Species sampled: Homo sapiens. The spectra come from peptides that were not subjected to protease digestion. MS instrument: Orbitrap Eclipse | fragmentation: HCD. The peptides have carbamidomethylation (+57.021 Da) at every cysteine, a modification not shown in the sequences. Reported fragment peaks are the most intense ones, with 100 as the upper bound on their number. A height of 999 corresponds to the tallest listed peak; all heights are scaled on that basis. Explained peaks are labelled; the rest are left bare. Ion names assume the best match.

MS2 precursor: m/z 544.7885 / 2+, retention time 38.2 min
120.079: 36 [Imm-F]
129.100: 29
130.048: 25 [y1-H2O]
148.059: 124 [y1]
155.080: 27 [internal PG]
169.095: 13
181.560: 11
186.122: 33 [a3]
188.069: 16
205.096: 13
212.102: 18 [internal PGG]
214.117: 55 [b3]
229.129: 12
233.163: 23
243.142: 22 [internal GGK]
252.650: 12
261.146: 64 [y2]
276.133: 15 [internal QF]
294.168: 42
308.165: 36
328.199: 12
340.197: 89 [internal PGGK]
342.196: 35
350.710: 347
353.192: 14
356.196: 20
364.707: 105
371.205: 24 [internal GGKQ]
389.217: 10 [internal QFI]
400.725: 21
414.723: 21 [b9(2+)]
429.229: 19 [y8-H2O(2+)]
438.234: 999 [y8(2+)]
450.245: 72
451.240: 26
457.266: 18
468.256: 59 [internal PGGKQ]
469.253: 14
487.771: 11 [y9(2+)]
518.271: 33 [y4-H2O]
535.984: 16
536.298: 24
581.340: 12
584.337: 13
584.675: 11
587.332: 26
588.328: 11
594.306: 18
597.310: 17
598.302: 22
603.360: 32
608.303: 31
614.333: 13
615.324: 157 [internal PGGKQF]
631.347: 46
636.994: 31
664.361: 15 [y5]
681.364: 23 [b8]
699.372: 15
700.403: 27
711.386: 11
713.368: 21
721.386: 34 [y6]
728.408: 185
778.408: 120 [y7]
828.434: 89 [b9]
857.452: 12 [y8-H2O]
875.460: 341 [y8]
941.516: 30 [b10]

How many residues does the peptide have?
The peptide has 11 residues.

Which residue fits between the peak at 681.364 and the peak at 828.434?
The gap comes to 147.070. The residue that fits is phenylalanine (F), residue mass 147.068.

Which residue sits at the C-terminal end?
E = glutamate.

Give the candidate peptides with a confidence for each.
{"GGVPGGKQFIE": "99%"}

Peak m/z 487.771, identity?
It is y9(2+) at m/z 487.771: the last 9 residues (VPGGKQFIE), charge 2+.